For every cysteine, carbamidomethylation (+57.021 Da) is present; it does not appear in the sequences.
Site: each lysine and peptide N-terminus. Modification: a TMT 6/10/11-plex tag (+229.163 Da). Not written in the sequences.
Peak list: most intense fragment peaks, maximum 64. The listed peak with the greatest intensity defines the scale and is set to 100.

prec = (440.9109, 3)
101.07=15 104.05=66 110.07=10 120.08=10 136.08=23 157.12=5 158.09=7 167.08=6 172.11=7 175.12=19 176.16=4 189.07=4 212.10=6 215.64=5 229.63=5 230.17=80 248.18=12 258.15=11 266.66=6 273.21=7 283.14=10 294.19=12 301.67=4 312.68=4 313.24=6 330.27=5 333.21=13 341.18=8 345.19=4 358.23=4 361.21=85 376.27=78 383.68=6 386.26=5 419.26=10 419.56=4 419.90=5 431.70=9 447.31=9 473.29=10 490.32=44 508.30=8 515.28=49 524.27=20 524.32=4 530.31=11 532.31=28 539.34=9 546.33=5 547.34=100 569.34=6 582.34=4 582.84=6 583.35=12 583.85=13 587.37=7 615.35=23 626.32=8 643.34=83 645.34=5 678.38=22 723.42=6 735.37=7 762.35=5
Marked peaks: 101.07 is Imm-Q, 104.05 is Imm-M, 189.07 is internal MG, 230.17 is whole tag, 283.14 is internal PGQ, 333.21 is a1, 361.21 is b1, 376.27 is y1, 473.29 is y2-NH3, 490.32 is y2, 515.28 is b3, 530.31 is y3-NH3, 547.34 is y3, 615.35 is a4, 626.32 is b4-NH3, 643.34 is b4, 678.38 is y4
Rank 1: MPGQMGNK 0.99
Modified residues: only the fixed ones; Monoisotopic mass: 1319.7096 Da; Mass error: +1.0 ppm; Intensity explained: 65%; Backbone bonds with an ion: 6 of 7; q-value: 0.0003; Source protein: Large ribosomal subunit protein uL3 (rplC, A0A6P1ZDV1); Precursor neutral mass: 1319.711 Da; Residues whose order the peaks leave open: P2-G3

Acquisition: Derived from Oceanidesulfovibrio marinus. Sample details: run type: fraction series; strain: CS1; material: cells. Protease for the digest: trypsin. Instrument: Q Exactive Plus, HCD.